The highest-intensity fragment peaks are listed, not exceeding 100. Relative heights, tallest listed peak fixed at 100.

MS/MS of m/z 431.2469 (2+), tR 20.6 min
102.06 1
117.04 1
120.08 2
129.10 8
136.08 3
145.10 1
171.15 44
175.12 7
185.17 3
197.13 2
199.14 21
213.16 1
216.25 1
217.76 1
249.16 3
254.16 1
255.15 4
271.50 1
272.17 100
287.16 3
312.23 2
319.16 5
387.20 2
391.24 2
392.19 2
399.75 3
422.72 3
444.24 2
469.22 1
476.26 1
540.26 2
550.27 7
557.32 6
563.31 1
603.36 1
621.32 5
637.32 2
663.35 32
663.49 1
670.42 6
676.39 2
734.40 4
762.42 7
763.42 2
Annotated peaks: 175.12 -> y1, 272.17 -> y2, 387.20 -> y3, 550.27 -> y4, 663.35 -> y5, 762.42 -> y6, 199.14 -> b2, 312.23 -> b3, 254.16 -> y2-H2O, 255.15 -> y2-NH3, 171.15 -> a2, 185.17 -> int(VL-CO), 213.16 -> int(VL), 392.19 -> int(LYD), 136.08 -> immonium Y
Leading candidate: VVLYDPR
P(correct): 0.99
Mods: none
Precursor error: +4.2 ppm
Measured neutral mass: 860.479 Da
Residues whose order the peaks leave open: none

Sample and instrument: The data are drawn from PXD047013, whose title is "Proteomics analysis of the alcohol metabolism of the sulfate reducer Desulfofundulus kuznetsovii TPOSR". The sample was obtained from Desulfofundulus sp. TPOSR. Sample conditions: strain: TPOSR (DSM 110707); genome: GCF_011393055.1; material: cells; treatment: lactate (20 mM) as electron donor; time: mid-exponential phase. Enzymatic digestion was performed using trypsin. The measurements used Orbitrap Exploris 480 as the mass spectrometer and HCD for fragmentation.